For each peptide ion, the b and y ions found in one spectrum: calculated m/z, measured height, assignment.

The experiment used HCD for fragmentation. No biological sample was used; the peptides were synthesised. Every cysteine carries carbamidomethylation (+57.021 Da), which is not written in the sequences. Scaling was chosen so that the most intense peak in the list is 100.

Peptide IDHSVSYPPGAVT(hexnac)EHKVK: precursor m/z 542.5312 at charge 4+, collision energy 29
147.113:12.0 = y1
246.181:13.0 = y2
256.171:3.0 = y4 2+
366.177:13.0 = b3
374.276:3.0 = y3
450.217:5.0 = b8 2+
453.209:13.0 = b4
455.917:22.0 = y11 3+
510.272:4.0 = y12 3+
511.335:9.0 = y4
527.254:4.0 = b10 2+
552.278:21.0 = b5
586.320:4.0 = y9 2+
634.846:100.0 = y10 2+
639.310:45.0 = b6
647.002:3.0 = y16 3+
683.372:94.0 = y11 2+
802.373:98.0 = b7
901.470:5.0 = y15 2+

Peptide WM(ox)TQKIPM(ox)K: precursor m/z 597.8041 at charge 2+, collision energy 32
147.113:15.0 = y1
294.148:10.0 = y2
334.122:19.0 = b2
391.201:100.0 = y3
431.247:4.0 = y7 2+
435.170:5.0 = b3
504.285:11.0 = y4
504.764:10.0 = y8 2+
563.228:3.0 = b4
632.380:7.0 = y5
691.323:5.0 = b5
760.439:5.0 = y6
804.407:19.0 = b6
861.486:24.0 = y7
1008.522:4.0 = y8
1048.495:1.0 = b8

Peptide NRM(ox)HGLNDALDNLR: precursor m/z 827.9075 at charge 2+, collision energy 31
175.119:30.0 = y1
271.151:10.0 = b2
402.246:100.0 = y3
701.394:90.0 = y6
954.421:30.0 = b8
1100.569:20.0 = y10
1237.628:10.0 = y11
1253.569:20.0 = b11

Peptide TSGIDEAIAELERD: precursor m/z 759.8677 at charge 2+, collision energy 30
134.045:2.0 = y1
189.087:20.0 = b2
246.108:34.0 = b3
290.146:11.0 = y2
359.193:10.0 = b4
419.188:11.0 = y3
474.219:14.0 = b5
532.273:24.0 = y4
603.262:3.0 = b6
661.315:30.0 = y5
674.299:14.0 = b7
732.352:100.0 = y6
787.383:4.0 = b8
845.436:67.0 = y7
858.420:3.0 = b9
916.473:61.0 = y8
1045.516:34.0 = y9
1160.543:89.0 = y10
1273.627:7.0 = y11
1330.649:20.0 = y12

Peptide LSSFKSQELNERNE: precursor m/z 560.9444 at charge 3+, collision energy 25
148.060:3.0 = y1
201.123:42.0 = b2
262.103:1.0 = y2
331.149:3.0 = y5 2+
387.691:5.0 = y6 2+
389.708:1.0 = b7 2+
418.204:7.0 = y3
454.230:7.0 = b8 2+
510.772:2.0 = b9 2+
547.247:11.0 = y4
623.805:12.0 = y10 2+
661.290:36.0 = y5
697.339:12.0 = y11 2+
740.855:100.0 = y12 2+
774.374:9.0 = y6
778.409:2.0 = b7
784.371:92.0 = y13 2+
903.417:3.0 = y7
907.452:11.0 = b8
1031.475:1.0 = y8
1118.507:5.0 = y9